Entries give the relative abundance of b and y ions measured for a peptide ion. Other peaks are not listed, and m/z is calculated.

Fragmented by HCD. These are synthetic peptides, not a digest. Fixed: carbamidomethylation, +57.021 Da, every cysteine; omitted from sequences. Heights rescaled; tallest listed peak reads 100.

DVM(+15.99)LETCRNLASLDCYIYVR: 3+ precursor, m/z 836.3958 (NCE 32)
mz 1073.525 intens 100 y17^2+
mz 362.138 intens 93 b3
mz 988.456 intens 92 y7
mz 1016.983 intens 92 y16^2+
mz 873.429 intens 88 y6
mz 1188.572 intens 77 y9
mz 952.461 intens 58 y15^2+
mz 1259.609 intens 54 y10
mz 1101.540 intens 45 y8
mz 437.251 intens 38 y3
mz 175.119 intens 37 y1
mz 713.398 intens 31 y5
mz 550.335 intens 30 y4
mz 1135.487 intens 25 b9
mz 215.103 intens 23 b2
mz 901.937 intens 21 y14^2+
mz 624.789 intens 18 b10^2+
mz 1147.042 intens 17 y18^2+
mz 1319.608 intens 16 b11
mz 274.187 intens 13 y2
mz 475.222 intens 10 b4

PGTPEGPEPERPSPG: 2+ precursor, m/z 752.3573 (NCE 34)
mz 1022.490 intens 100 y10
mz 739.373 intens 89 y7
mz 1248.585 intens 75 y12
mz 155.081 intens 66 b2
mz 624.796 intens 61 y12^2+
mz 256.129 intens 55 b3
mz 965.469 intens 54 y9
mz 173.092 intens 35 y2
mz 1151.533 intens 29 y11
mz 666.315 intens 21 b13^2+
mz 482.225 intens 13 b5
mz 513.278 intens 11 y5
mz 868.416 intens 9 y8
mz 1406.655 intens 9 y14
mz 483.238 intens 8 y9^2+
mz 357.177 intens 6 y4
mz 675.320 intens 5 y13^2+
mz 511.749 intens 4 y10^2+
mz 260.124 intens 3 y3
mz 353.182 intens 3 b4
mz 539.246 intens 3 b6
mz 642.321 intens 3 y6

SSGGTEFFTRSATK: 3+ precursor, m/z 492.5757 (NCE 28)
mz 651.328 intens 100 y12^2+
mz 694.844 intens 23 y13^2+
mz 622.817 intens 18 y11^2+
mz 175.071 intens 16 b2
mz 543.783 intens 8 y9^2+
mz 594.306 intens 8 y10^2+
mz 479.261 intens 6 y8^2+
mz 810.447 intens 6 y7
mz 147.113 intens 5 y1
mz 957.515 intens 5 y8
mz 248.160 intens 3 y2
mz 663.378 intens 3 y6
mz 405.727 intens 1 y7^2+
mz 406.230 intens 1 y4
mz 562.331 intens 1 y5
mz 1086.558 intens 1 y9

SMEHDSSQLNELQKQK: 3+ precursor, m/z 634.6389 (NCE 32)
mz 902.331 intens 100 b8
mz 887.495 intens 83 y7
mz 644.409 intens 67 y5
mz 777.897 intens 62 y13^2+
mz 773.452 intens 49 y6
mz 709.368 intens 45 y12^2+
mz 403.266 intens 42 y3
mz 842.418 intens 42 y14^2+
mz 531.325 intens 41 y4
mz 219.080 intens 39 b2
mz 1015.415 intens 36 b9
mz 774.272 intens 33 b7
mz 147.113 intens 31 y1
mz 275.171 intens 29 y2
mz 600.208 intens 28 b5
mz 451.669 intens 27 b8^2+
mz 1000.579 intens 27 y8
mz 444.251 intens 26 y7^2+
mz 687.240 intens 26 b6
mz 629.754 intens 25 b11^2+
mz 485.181 intens 17 b4
mz 500.793 intens 17 y8^2+
mz 651.854 intens 17 y11^2+
mz 1258.500 intens 12 b11
mz 508.211 intens 10 b9^2+
mz 565.233 intens 10 b10^2+
mz 1129.458 intens 10 b10
mz 322.708 intens 9 y5^2+
mz 387.229 intens 9 y6^2+
mz 387.640 intens 8 b7^2+
mz 878.402 intens 8 b15^2+
mz 348.122 intens 7 b3
mz 608.338 intens 6 y10^2+
mz 344.124 intens 4 b6^2+
mz 564.822 intens 4 y9^2+
mz 814.373 intens 4 b14^2+
mz 1302.701 intens 4 y11
mz 1371.584 intens 4 b12
mz 686.296 intens 3 b12^2+
mz 907.939 intens 3 y15^2+
mz 1417.728 intens 3 y12
mz 1499.643 intens 3 b13
mz 1128.637 intens 2 y9
mz 1215.669 intens 2 y10
mz 266.166 intens 1 y4^2+
mz 750.325 intens 1 b13^2+

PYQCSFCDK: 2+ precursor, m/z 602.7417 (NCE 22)
mz 944.360 intens 100 y7
mz 261.123 intens 62 b2
mz 816.302 intens 60 y6
mz 1107.423 intens 42 y8
mz 389.182 intens 40 b3
mz 554.215 intens 24 y8^2+
mz 656.271 intens 24 y5
mz 472.684 intens 16 y7^2+
mz 1058.371 intens 12 b8
mz 422.170 intens 11 y3
mz 549.213 intens 11 b4
mz 147.113 intens 10 y1
mz 262.140 intens 9 y2
mz 569.239 intens 9 y4
mz 636.245 intens 5 b5
mz 783.313 intens 4 b6
mz 943.344 intens 4 b7

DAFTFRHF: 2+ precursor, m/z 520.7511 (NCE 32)
mz 707.362 intens 100 y5
mz 606.315 intens 46 y4
mz 854.431 intens 45 y6
mz 427.719 intens 27 y6^2+
mz 187.071 intens 20 b2
mz 354.185 intens 14 y5^2+
mz 303.145 intens 12 y2
mz 459.246 intens 12 y3
mz 738.357 intens 12 b6
mz 463.238 intens 8 y7^2+
mz 166.086 intens 7 y1
mz 334.140 intens 7 b3
mz 875.416 intens 5 b7
mz 438.212 intens 4 b7^2+
mz 303.661 intens 1 y4^2+
mz 925.468 intens 1 y7

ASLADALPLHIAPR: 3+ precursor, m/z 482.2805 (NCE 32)
mz 402.248 intens 100 y7^2+
mz 803.489 intens 79 y7
mz 297.180 intens 45 y5^2+
mz 343.209 intens 28 y3
mz 456.293 intens 23 y4
mz 159.076 intens 19 b2
mz 587.335 intens 18 b12^2+
mz 593.352 intens 17 y5
mz 458.790 intens 16 y8^2+
mz 551.816 intens 16 b11^2+
mz 272.160 intens 14 b3
mz 494.309 intens 9 y9^2+
mz 353.722 intens 7 y6^2+
mz 706.436 intens 6 y6
mz 175.119 intens 3 y1
mz 916.573 intens 3 y8
mz 987.610 intens 2 y9
mz 1102.625 intens 2 b11
mz 458.225 intens 1 b5
mz 643.883 intens 1 y12^2+